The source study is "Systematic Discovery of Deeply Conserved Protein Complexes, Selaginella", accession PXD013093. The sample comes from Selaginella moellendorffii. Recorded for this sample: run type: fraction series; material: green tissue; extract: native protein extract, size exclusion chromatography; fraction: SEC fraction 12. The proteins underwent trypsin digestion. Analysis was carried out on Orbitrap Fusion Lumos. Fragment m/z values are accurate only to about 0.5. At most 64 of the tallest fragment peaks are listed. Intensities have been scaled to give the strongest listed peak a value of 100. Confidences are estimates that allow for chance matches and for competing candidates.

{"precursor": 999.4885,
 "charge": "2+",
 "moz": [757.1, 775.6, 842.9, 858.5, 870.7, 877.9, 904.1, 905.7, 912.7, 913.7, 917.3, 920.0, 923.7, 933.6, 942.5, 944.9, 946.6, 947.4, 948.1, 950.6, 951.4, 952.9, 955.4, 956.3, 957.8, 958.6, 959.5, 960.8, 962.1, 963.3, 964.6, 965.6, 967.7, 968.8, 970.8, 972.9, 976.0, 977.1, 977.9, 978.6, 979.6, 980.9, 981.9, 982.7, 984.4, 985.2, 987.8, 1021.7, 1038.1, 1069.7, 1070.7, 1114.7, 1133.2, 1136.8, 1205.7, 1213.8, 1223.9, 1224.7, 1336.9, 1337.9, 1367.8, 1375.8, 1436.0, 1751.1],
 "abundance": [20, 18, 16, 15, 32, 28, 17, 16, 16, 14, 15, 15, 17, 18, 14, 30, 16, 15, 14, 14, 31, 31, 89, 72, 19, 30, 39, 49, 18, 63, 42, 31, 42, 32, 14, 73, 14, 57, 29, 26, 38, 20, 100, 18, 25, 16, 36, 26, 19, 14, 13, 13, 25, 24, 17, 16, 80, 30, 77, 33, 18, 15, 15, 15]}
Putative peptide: SW(kyn)GDLVLSDGSTNTEALTK [fairly high]
Chemical formula: C84H136N22O34 | Error: +1.8 ppm | Matched intensity: 22% | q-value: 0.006 | Species: Selaginella moellendorffii | Precursor neutral mass: 1996.962 Da | Order taken from the database: S1-L5, T12-L17, T18-K19
Peak identities: {"b7": 775.6, "y8": 877.9, "y9": 964.6, "y9 13C": 965.6, "y10": 1021.7, "y11": 1136.8, "y12": 1223.9, "y12 13C": 1224.7, "y13": 1336.9, "y13 13C": 1337.9, "y14": 1436.0, "b17": 1751.1}